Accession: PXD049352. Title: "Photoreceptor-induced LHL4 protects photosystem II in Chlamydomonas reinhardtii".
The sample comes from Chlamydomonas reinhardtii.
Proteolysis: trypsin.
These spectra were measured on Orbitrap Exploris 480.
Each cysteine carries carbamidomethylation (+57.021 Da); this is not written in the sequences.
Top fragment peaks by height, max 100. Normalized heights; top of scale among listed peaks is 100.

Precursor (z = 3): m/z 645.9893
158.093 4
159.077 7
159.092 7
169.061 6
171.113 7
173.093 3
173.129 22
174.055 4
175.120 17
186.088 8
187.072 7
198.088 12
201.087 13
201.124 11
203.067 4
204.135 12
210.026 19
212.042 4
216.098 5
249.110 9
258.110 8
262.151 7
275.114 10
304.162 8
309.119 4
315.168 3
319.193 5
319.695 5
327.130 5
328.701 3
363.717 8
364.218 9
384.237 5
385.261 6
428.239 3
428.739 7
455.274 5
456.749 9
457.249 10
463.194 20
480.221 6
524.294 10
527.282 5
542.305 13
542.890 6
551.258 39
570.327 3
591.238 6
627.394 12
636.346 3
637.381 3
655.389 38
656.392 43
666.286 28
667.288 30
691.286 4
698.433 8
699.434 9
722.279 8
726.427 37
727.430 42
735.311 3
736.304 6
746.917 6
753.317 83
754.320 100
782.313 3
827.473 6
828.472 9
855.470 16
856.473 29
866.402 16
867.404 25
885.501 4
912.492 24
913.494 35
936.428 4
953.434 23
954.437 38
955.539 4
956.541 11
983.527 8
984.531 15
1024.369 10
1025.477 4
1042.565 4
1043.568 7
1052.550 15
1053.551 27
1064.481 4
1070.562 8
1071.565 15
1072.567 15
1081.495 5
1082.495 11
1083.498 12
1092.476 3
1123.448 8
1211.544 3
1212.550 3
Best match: RVQASLAEGASLSDAW(+31.99)SR
Estimated confidence: 0.90
Modified residues: dioxidation on W16; Molecular formula: C80H130N26O30; Calculated monoisotopic mass: 1934.9446 Da; Cleavages seen: 15 of 17; Protein: Photosystem II CP47 reaction center protein (psbB, P37255); Position in protein: 287-304; Neutral mass: 1934.946 Da
What each peak is: 158.093 y1-NH3, 159.092 immonium W, 175.120 y1, 198.088 internal-GAS-H2O, 216.098 internal-GAS, 258.110 internal-AEG, 262.151 y2, 319.193 b6-H2O 2+, 363.717 b7 2+, 384.237 b3, 428.239 b8 2+, 455.274 b4, 456.749 b9 2+, 457.249 b9 2+ isotope, 463.194 y3-NH3, 480.221 y3, 524.294 b5-H2O, 542.305 b5, 551.258 y4, 627.394 a6, 637.381 b6-H2O, 655.389 b6, 666.286 y5, 698.433 a7, 726.427 b7, 735.311 y6-H2O, 753.317 y6, 827.473 a8, 855.470 b8, 866.402 y7, 912.492 b9, 953.434 y8, 955.539 a10, 983.527 b10, 1042.565 a11, 1052.550 b11-H2O, 1070.562 b11, 1081.495 y10